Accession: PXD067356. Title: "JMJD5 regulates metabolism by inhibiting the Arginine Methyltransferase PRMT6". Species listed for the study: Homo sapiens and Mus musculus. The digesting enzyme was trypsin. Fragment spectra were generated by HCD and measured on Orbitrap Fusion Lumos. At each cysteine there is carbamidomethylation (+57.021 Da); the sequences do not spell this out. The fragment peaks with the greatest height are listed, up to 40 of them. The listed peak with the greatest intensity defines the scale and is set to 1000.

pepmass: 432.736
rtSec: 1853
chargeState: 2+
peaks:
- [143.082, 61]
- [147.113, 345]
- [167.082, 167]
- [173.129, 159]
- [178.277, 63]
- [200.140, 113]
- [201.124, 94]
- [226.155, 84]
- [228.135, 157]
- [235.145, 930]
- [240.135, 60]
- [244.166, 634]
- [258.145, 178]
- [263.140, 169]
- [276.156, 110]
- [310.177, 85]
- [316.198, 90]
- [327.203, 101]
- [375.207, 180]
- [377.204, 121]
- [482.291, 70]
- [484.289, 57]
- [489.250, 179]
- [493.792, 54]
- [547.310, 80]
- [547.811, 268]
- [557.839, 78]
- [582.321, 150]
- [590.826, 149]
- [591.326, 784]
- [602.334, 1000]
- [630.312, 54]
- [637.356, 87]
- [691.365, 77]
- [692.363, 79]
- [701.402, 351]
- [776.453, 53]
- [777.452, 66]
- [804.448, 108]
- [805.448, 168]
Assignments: 147.113: y1, 200.140: internal IN-CO, 226.155: y2-H2O, 228.135: internal IN, 235.145: a2, 244.166: y2, 263.140: b2, 327.203: internal VIN, 375.207: y3, 489.250: y4, 602.334: y5, 701.402: y6
Rank 1: YVINMPK
Chance of being right: 0.99
Next best: -
Modified residues: none
Molecular formula: C40H65N9O10S
Theoretical neutral mass: 863.4575 Da
Explained intensity: 54%
Backbone bonds with an ion: 6 of 6
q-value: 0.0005
From protein: Uncharacterized protein C19orf47 (C19orf47, Q8N9M1)
Location: 211-217
Species: Homo sapiens
Precursor neutral mass: 863.457 Da
Order not fixed by the main ion series: none